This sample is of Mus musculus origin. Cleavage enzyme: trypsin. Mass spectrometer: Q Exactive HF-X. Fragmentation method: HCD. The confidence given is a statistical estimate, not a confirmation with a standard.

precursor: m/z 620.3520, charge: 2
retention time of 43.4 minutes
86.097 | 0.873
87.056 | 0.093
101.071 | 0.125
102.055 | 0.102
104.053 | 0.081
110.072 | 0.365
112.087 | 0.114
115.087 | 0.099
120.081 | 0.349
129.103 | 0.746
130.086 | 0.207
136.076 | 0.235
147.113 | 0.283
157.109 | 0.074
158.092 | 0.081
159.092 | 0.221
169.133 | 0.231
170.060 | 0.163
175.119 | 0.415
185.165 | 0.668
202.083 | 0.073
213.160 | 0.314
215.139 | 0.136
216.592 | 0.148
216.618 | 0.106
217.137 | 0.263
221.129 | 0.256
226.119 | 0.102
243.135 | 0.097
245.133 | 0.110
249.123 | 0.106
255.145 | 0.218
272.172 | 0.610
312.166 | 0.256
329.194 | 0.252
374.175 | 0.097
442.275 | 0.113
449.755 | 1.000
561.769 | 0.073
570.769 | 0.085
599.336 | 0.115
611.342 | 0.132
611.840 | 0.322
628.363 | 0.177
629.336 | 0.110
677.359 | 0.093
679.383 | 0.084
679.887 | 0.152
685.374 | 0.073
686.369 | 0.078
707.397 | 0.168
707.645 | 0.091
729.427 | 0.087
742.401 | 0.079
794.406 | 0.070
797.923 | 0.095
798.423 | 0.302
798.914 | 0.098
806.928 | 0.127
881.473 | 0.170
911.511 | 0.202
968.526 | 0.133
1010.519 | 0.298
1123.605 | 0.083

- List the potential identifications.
  #1 VLENRWLGPR | confident, 99%

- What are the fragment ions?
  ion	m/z
y7 2+	449.755
immonium L/I	86.097
a2	185.165
y2	272.172
y1	175.119
precursor-NH3 2+	611.840
b2	213.160
b6	798.423
y8-NH3	1010.519
y3-NH3	312.166
y3	329.194
immonium W	159.092
y2-NH3	255.145
b7	911.511
y5	628.363
y7-NH3	881.473
internal LE-CO	215.139
b8	968.526
precursor-H2O 2+	611.342
immonium R-NH3	112.087
y4	442.275
immonium E	102.055
internal LE	243.135
immonium N	87.056
y9-NH3	1123.605
y1-NH3	158.092
y1-H2O	157.109

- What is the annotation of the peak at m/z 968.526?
  At m/z 968.526: b8, corresponding to the first 8 residues (VLENRWLG), charge 1+.

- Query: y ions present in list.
  y1, y2, y3, y4, y5 and y7.

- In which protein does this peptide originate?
  E3 ubiquitin-protein ligase MYCBP2 (Mycbp2, Q7TPH6), residues 4529 to 4538.